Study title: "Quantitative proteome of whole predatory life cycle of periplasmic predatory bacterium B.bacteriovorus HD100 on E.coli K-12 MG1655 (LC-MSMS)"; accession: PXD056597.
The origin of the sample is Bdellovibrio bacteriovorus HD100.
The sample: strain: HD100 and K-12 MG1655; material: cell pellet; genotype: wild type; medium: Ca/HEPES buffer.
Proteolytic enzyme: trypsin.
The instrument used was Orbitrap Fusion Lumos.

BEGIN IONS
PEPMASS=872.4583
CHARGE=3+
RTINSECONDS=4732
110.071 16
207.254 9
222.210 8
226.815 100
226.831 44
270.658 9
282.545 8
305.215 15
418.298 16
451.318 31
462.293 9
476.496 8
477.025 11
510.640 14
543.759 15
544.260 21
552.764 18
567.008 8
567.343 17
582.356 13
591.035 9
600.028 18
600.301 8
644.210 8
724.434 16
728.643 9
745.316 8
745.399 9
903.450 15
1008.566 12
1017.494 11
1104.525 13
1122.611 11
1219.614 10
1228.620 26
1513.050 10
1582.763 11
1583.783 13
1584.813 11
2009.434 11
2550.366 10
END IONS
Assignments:
y1 +K[TMTpro] 451.318
y2 +M 582.356
y4 +AA 724.434
y6 +HF 1008.566
y7 +N 1122.611
b5 903.450
b6 +N 1017.494
b7 +S 1104.525
a2 462.293
H immonium 110.071
cleaved tag 305.215
Interpretation: [TMTpro]-NAYSYNSLLYNHFAAMK[TMTpro]
Confidence: almost certain
Competing matches: none found
PTMs: a TMTpro tag on the N-terminus and a TMTpro tag on K17
Monoisotopic mass: 2614.3499 Da
Precursor mass error: +1.2 ppm
Matched intensity: 25%
Bonds covered: 8 of 16
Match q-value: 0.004
From protein: Bdellovibrio beta-sandwich domain-containing protein (Bd1046, Q6MP22)
Position in protein: 431-447
Measured neutral mass: 2614.353 Da
Order not shown by the fragments: N1-Y5, L8-Y10, H12-F13